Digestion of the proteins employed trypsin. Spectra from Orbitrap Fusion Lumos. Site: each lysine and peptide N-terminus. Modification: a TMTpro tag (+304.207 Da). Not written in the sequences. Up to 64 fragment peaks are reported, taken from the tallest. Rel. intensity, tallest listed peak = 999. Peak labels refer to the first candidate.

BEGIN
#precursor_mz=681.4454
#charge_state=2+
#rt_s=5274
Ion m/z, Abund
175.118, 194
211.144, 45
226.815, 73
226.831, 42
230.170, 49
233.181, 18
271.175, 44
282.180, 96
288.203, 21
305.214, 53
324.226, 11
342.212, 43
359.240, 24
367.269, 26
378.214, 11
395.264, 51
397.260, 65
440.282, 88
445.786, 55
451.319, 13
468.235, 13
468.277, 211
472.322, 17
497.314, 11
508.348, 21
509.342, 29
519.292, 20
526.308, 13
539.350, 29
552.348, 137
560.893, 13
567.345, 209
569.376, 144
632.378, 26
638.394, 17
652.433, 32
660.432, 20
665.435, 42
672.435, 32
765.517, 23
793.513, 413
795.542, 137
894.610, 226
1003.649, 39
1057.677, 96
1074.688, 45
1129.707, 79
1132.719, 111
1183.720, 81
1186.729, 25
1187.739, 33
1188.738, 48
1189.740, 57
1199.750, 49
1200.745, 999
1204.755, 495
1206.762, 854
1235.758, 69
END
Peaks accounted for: 175.12 is y(1) +R; 288.20 is y(2) +L; 359.24 is y(3) +A; 472.32 is y(4) +L; 569.38 is y(5) +P; 795.54 is y(7) +IL; 894.61 is y(8) +V; 468.28 is b(1) +Y; 567.35 is b(2) +V; 793.51 is b(4) +IL; 1003.65 is b(6) +PL; 1074.69 is b(7) +A; 271.18 is y(2)-NH3; 342.21 is y(3)-NH3; 552.35 is y(5)-NH3; 665.44 is y(6)-NH3; 440.28 is a(1); 539.35 is a(2); 652.43 is a(3); 765.52 is a(4); 672.44 is precursor-H2O++; 282.18 is int(PLA); 324.23 is int(ILP); 395.26 is int(LPLA); 305.21 is cleaved tag
Proposed peptide: YVILPLALR (prob. 0.99)
Formula: C60[13C]7H113N13[15N]2O14
Calculated monoisotopic mass: 1360.8767 Da
Intensity explained: 40%
Precursor neutral mass: 1360.876 Da
Order not shown by the fragments: none